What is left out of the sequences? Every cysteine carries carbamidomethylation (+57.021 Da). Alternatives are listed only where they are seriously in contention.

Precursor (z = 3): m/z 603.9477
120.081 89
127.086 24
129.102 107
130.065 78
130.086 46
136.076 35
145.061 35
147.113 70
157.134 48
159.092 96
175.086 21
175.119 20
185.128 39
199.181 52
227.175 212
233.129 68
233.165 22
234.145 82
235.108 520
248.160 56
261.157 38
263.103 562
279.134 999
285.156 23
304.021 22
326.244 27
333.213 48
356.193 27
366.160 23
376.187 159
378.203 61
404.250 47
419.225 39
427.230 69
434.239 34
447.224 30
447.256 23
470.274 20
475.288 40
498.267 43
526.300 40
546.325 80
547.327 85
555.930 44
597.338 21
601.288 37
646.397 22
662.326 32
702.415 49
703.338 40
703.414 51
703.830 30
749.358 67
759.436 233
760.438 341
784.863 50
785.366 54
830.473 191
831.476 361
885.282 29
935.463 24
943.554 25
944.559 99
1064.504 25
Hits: {"SGPYGFHEMQELWTK": "90%"}
Mods: none
Elemental formula: C83H116N20O24S
Cleavages seen: 10 of 14
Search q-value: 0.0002
From protein: DnaJ homolog subfamily C member 13 (DNAJC13, O75165)
Location: 986-1000
Species: Homo sapiens
Precursor neutral mass: 1808.821 Da
Annotated peaks:
120.081 → Imm-F
129.102 → y1-H2O
130.086 → y1-NH3
136.076 → Imm-Y
145.061 → b2
147.113 → y1
159.092 → Imm-W
248.160 → y2
434.239 → y3
547.327 → y4
555.930 → y13+++
601.288 → y9++
703.338 → y11++
784.863 → y12++
785.366 → y12++ isotope
935.463 → y7
1064.504 → y8
Further peaks fit a co-eluting peptide: DFLAGGVAAAVSK (2+), giving y2 234.145, b2 263.103, y3 333.213, b3 376.187, y4 404.250, b4 447.224, y5 475.288, y6 546.325, y8 702.415, y9 759.436, y10 830.473, y11 943.554

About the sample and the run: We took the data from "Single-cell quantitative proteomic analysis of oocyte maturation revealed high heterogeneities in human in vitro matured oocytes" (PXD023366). The specimen is from Homo sapiens. Experimental condition: material: oocyte (single cell); time: germinal vesicle stage; treatment: none (immature). Proteins were proteolysed with trypsin. The spectra come from Q Exactive HF, and fragmentation was by HCD.